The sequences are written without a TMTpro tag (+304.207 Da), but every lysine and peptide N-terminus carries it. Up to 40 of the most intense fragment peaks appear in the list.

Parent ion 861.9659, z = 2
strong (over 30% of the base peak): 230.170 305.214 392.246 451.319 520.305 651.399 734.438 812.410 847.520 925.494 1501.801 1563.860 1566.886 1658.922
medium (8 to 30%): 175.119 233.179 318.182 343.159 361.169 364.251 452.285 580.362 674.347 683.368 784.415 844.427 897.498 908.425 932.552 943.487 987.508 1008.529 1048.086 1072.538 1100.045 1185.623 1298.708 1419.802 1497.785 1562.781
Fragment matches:
  451.319 y1
  580.362 y2
  651.399 y3
  392.246 b1
  520.305 b2
  683.368 b3
  812.410 b4
  925.494 b5
  1072.538 b6
  734.438 y4-CH4SO
  847.520 y5-CH4SO
  1185.623 y7-H2O
  1008.529 b6-CH4SO
  364.251 a1
  784.415 a4
  897.498 a5
  305.214 cleaved tag
Best hit: SQYEIM[+15.9949]AEK, confident
Molecular formula: C63[13C]14H125N13[15N]4O24S; Calculated monoisotopic mass: 1721.9155 Da; Mass error: +1.0 ppm; Explained intensity: 52%; Bonds covered: 8 of 8; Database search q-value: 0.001; Species: Mus musculus

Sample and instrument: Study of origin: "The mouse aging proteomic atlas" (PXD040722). Species: Mus musculus. Conditions of this sample: strain: C57BL/6J; genotype: wild type; mixed in run: ages 6, 15, 24 and 30 months. Proteins were subjected to digestion with trypsin. The instrument used was Orbitrap Fusion Lumos.